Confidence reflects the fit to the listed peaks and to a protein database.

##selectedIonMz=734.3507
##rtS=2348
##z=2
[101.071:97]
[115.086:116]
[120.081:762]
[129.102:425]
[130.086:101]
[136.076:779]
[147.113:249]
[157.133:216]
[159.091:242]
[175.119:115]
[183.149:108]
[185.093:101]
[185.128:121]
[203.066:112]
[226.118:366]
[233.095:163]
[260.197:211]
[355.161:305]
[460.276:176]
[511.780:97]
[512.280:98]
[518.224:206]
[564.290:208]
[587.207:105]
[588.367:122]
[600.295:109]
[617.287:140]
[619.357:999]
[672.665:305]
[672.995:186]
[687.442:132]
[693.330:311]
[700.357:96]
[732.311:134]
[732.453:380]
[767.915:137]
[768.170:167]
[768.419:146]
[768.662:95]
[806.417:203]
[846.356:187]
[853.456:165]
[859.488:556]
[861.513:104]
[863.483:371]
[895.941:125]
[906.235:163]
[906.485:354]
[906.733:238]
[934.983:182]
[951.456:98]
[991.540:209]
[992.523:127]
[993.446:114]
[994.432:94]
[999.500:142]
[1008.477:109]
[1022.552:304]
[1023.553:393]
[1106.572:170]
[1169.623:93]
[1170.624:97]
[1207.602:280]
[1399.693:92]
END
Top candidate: EMTDQMLPLFSR (prob. 99%)
Formula: C63H102N16O20S2
Monoisotopic mass: 1466.6898 Da
Precursor mass error: -2.0 ppm
Intensity explained: 26%
Species: Akkermansia muciniphila
Peaks accounted for: 101.071 (Q immonium); 120.081 (F immonium); 175.119 (y1); 233.095 (a2); 587.207 (b5-H2O); 619.357 (y5); 732.453 (y6); 863.483 (y7); 991.540 (y8); 1106.572 (y9); 1207.602 (y10)
Further peaks fit a co-eluting peptide: LAPQEYVDNFYGDVKAEIK (3+), giving 147.113 (y1); 185.128 (b2); 260.197 (y2); 460.276 (y4); 687.442 (y6); 859.488 (y8); 1022.552 (y9); 1169.623 (y10)

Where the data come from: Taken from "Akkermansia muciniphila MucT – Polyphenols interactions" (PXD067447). Source organism: Akkermansia muciniphila ATCC BAA-835. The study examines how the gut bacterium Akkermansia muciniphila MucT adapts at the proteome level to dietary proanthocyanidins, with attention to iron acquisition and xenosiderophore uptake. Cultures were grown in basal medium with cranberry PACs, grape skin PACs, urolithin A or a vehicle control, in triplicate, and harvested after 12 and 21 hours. The sample: strain: MucT (ATCC BAA-835); material: cells; medium: basal medium; treatment: vehicle control; time: 21 h. The digest was prepared with trypsin. Instrument used: Orbitrap Exploris 480. Fragmentation used: HCD.